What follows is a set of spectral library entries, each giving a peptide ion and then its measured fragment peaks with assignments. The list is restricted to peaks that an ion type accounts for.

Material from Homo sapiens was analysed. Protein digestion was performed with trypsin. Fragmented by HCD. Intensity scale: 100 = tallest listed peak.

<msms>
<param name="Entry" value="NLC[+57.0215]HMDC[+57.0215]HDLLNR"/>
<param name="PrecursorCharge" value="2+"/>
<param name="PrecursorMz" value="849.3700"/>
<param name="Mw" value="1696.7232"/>
<mz>110.071 112.087 133.043 158.092 175.119 200.139 211.107 228.134 269.105 270.102 272.135 289.161 298.096 384.134 388.164 402.245 429.138 497.230 508.197 515.329 525.223 544.163 587.258 592.202 630.356 647.275 655.789 726.797 727.292 735.803 767.416 771.290 792.343 840.359 840.854 910.420 927.445 1025.445 1042.472 1173.511 1183.404 1296.483 1310.571 1470.599</mz>
<rel_int>65.4 6.2 70.5 6.5 45.2 78.7 6.4 36.5 12.4 11.5 10.2 33.7 36.2 11.3 46.9 33.6 8.4 19.3 10.5 100.0 37.0 14.7 7.5 7.6 33.1 6.4 80.4 15.0 33.5 85.8 32.1 25.0 18.9 11.4 79.3 6.0 75.6 7.8 90.3 96.0 22.3 11.1 67.3 26.7</rel_int>
<ion>"immonium H" "immonium R-17" "immonium C(cam)" "y1-17" "y1" "a2" "b2-17" "b2" "internal HM" "internal C[+57.0215]H-28" "y2-17" "y2" "internal C[+57.0215]H" "internal HMD" "b3" "y3" "internal C[+57.0215]HM" "a4" "b4-17" "y4" "b4" "internal C[+57.0215]HMD" "y9^2+" "b9^2+" "y5" "y10-17^2+" "y10^2+" "y11-18^2+" "y11-17^2+" "y11^2+" "y6" "b6" "y12^2+" "parent-18^2+" "parent-17^2+" "y7-17" "y7" "y8-17" "y8" "y9" "b9" "b10" "y10" "y11"</ion>
</msms>
Probability correct: 99%

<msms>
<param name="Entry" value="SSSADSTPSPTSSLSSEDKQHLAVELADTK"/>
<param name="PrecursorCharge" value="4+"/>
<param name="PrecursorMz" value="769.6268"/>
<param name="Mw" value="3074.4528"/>
<mz>102.056 129.103 131.082 147.077 147.113 157.062 157.098 159.077 175.072 185.093 199.109 244.094 248.162 256.095 262.104 274.105 315.132 361.137 434.229 448.169 618.240 676.357 752.721 775.422 781.732 814.084 842.432 846.463 847.770 885.951 942.499 1029.535 1030.028 1080.049 1128.577 1129.082 1172.094 1220.624</mz>
<rel_int>12.7 15.2 17.0 30.8 9.3 19.4 11.9 13.7 33.4 19.2 11.6 52.8 47.8 15.2 12.3 28.7 26.2 11.7 10.3 17.4 11.4 10.5 53.4 11.6 14.5 100.0 21.3 24.8 15.7 29.3 13.9 10.3 17.7 10.9 37.1 55.9 13.6 37.3</rel_int>
<ion>"immonium E" "y1-18" "internal SA-28" "a2" "y1" "b2-18" "internal PS-28" "internal SA" "b2" "internal PS" "internal TP" "b3-18" "y2" "internal SAD-18" "b3" "internal SAD" "b4-18" "internal SSAD" "y4" "b5" "b7-18" "y6" "y21^3+" "y7" "y22^3+" "y23^3+" "y15^2+" "y8" "y24^3+" "y16^2+" "y17^2+" "y19^2+" "y19^2+ isotope" "y20^2+" "y21^2+" "y21^2+ isotope" "y22^2+" "y23^2+"</ion>
</msms>
Probability correct: 99%

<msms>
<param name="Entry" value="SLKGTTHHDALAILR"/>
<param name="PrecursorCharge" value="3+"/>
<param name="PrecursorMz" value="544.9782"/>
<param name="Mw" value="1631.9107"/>
<mz>110.072 112.087 157.133 158.092 173.128 175.119 185.128 201.123 239.115 242.187 253.093 271.177 288.202 371.193 397.182 401.286 454.769 472.324 478.268 523.299 573.820 585.409 624.344 643.852 652.856 656.444 716.903 725.395 771.471 908.531 1045.589</mz>
<rel_int>89.2 3.7 3.7 6.8 100.0 38.1 4.8 20.8 5.0 3.8 11.0 9.6 7.6 4.9 7.7 4.7 23.3 15.3 3.8 13.3 4.1 13.0 3.8 9.0 26.8 40.5 21.8 5.7 60.4 38.2 7.0</rel_int>
<ion>"immonium H" "immonium R-17" "internal AL-28" "y1-17" "a2" "y1" "internal AL" "b2" "internal TH" "internal LK" "internal HD" "y2-17" "y2" "internal DALA" "internal GTTH" "y3" "y8^2+" "y4" "y13^3+" "y9^2+" "y10^2+" "y5" "y11^2+" "y12-18^2+" "y12^2+" "y6" "y13^2+" "b7" "y7" "y8" "y9"</ion>
</msms>
Probability correct: 99%

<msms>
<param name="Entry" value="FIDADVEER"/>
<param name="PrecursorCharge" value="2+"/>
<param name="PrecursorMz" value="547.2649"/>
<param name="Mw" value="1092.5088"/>
<mz>84.046 86.097 120.082 175.120 187.072 201.124 229.120 233.166 261.161 287.135 302.099 304.162 348.191 376.187 416.180 433.206 532.275 647.301 718.341 815.353 833.367 946.450</mz>
<rel_int>2.4 100.0 79.9 10.1 2.4 4.0 2.5 72.8 9.8 2.0 3.6 8.9 1.8 4.3 3.0 2.5 14.5 7.7 16.6 1.9 64.7 5.4</rel_int>
<ion>"immonium E-18" "immonium L/I" "immonium F" "y1" "internal DA" "internal ID-28" "internal ID" "a2" "b2" "y2-17" "internal DAD" "y2" "a3" "b3" "y3-17" "y3" "y4" "y5" "y6" "y7-18" "y7" "y8"</ion>
</msms>
Probability correct: 99%